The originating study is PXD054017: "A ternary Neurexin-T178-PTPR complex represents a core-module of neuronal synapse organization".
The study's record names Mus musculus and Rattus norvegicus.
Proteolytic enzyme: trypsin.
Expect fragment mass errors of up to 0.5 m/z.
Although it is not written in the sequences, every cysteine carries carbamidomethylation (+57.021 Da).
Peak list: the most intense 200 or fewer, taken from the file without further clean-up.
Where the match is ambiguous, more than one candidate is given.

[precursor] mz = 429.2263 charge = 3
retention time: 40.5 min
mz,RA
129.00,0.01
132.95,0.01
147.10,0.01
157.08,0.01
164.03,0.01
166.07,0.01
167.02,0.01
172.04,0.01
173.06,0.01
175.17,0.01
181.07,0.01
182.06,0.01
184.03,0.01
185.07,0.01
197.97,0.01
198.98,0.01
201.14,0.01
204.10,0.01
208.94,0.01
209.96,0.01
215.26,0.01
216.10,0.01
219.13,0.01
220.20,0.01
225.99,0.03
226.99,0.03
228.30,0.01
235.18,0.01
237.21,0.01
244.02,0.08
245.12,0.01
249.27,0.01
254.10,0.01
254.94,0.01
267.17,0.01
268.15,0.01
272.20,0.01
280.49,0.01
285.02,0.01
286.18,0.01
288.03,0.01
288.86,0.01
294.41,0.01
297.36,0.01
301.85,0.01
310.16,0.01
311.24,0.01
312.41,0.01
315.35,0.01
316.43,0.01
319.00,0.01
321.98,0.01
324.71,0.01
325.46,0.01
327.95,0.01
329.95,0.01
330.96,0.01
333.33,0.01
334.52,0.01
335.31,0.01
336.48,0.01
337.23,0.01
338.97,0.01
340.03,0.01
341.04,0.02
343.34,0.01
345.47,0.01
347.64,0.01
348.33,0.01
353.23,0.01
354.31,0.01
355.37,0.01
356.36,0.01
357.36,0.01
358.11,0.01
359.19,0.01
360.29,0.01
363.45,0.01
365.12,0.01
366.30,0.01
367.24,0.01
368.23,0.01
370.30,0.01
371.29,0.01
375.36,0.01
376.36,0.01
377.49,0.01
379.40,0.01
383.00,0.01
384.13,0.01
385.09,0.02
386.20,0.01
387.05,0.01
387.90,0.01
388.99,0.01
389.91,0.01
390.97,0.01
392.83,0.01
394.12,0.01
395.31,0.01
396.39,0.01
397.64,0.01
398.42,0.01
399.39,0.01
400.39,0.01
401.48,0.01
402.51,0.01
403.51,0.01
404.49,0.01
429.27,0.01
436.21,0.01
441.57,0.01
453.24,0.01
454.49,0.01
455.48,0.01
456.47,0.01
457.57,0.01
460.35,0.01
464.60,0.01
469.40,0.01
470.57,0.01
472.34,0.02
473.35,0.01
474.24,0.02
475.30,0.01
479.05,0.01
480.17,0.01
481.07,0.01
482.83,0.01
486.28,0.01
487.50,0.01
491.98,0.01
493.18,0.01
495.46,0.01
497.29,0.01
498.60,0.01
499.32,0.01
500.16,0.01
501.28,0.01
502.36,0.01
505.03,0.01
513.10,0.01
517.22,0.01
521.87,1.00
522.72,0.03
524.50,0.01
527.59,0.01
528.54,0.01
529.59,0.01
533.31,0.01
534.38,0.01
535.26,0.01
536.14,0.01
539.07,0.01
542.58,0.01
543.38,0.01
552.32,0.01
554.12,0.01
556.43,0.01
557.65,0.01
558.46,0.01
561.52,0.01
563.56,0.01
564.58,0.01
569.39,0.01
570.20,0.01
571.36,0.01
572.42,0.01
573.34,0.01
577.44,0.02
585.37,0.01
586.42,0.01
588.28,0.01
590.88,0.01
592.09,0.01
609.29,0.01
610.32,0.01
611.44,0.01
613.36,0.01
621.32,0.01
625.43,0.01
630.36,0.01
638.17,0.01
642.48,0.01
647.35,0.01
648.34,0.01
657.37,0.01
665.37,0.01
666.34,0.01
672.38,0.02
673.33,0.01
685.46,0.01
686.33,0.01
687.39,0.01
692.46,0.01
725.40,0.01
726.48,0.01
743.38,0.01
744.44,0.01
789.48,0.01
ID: DQPRPAFS[Formyl]AIR (confidence 0.35)
Neutral mass: 1284.657 Da
Fragment assignments:
521.87: y9^2+
244.02: b2
226.99: b2-NH3
225.99: b2-H2O
341.04: b3